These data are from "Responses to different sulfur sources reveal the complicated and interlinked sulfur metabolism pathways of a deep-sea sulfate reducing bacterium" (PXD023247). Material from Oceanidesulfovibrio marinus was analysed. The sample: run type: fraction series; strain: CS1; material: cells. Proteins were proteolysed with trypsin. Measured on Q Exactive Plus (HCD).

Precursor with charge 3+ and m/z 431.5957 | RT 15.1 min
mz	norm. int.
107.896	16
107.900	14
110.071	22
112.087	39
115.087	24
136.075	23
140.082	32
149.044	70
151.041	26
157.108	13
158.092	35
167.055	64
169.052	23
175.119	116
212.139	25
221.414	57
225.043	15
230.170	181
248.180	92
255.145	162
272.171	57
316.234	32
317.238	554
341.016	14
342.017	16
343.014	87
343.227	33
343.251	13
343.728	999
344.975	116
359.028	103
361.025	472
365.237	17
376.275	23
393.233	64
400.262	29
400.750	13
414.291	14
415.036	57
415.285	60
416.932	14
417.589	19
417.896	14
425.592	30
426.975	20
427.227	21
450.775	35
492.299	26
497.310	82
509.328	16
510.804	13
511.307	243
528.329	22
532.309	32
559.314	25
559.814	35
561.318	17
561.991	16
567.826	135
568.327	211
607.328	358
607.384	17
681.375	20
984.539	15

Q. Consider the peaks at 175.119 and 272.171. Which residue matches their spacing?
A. Subtraction gives 97.052, which matches the residue mass of proline (P) (97.053).

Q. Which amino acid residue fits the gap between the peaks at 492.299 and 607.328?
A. Delta = 115.029; match: aspartate (D) (residue mass 115.027).

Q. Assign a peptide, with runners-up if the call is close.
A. [TMT6plex]-YVDGK[TMT6plex]PR
Reliability: 0.95

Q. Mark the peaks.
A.
343.73  y4++
607.33  b3
511.31  b5++
230.17  whole tag
255.15  y2-NH3
175.12  y1
393.23  b1
415.29  int(GK[TMT6plex])
272.17  y2
112.09  Imm-R-NH3
450.78  y6++
158.09  y1-NH3
425.59  parent-H2O+++
492.30  b2
136.08  Imm-Y
365.24  a1
157.11  y1-H2O

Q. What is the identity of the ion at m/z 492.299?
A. Ion: b2. m/z: 492.299. Corresponds to the first 2 residues (YV), charge 1+.

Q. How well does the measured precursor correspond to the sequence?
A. The m/z should be 431.5957 in theory, so the error is -0.1 ppm.